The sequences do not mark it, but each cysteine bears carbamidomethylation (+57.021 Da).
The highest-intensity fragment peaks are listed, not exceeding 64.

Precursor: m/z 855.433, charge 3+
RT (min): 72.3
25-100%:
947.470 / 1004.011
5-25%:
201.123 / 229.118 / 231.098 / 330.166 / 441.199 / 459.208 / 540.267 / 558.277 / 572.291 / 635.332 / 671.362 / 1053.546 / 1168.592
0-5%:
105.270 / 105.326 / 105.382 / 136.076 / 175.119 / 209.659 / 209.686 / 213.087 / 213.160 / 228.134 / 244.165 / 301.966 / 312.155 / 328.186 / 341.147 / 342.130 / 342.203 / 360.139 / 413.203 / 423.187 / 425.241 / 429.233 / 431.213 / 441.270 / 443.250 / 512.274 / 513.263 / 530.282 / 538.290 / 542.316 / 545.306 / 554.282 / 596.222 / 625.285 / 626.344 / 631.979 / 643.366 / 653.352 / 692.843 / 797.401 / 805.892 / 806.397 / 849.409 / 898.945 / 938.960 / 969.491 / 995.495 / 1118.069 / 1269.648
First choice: VETEVIPVSPEDVPNREEQLER [99%]
Chemical formula: C109H178N30O41
Cleavages seen: 12 of 21
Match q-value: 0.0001
Observed mass: 2563.277 Da
Residues the ladder does not order: V1-E2, P10-E11, V13-E18, Q19-E21
Peak annotations:
y1	175.119
a2	201.123
int(ET-H2O)	213.087
int(VI)	213.160
b2	229.118
int(ET)	231.098
b3-H2O	312.155
b3	330.166
int(PED)	342.130
int(EVI)	342.203
int(ETE)	360.139
int(VSPE)	413.203
a4	431.213
b4-H2O	441.199
int(TEVI)	443.250
b4	459.208
a5	530.282
b5-H2O	540.267
y4	545.306
b5	558.277
int(PVSPED)	625.285
y10++	635.332
a6	643.366
b6-H2O	653.352
b6	671.362
y11++	692.843
y13++	805.892
y13++ 13C	806.397
y14++	849.409
y15++	898.945
y16-NH3++	938.960
y16++	947.470
y17-NH3++	995.495
y17++	1004.011
y18++	1053.546
y19++	1118.069
y20++	1168.592
y10	1269.648

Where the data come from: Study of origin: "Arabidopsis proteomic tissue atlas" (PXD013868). The sample was sourced from Arabidopsis thaliana. Conditions of this sample: strain: Columbia-0; genotype: wild type. Proteins were digested with trypsin. The peptide ions were fragmented by HCD; the mass spectrometer was Q Exactive HF.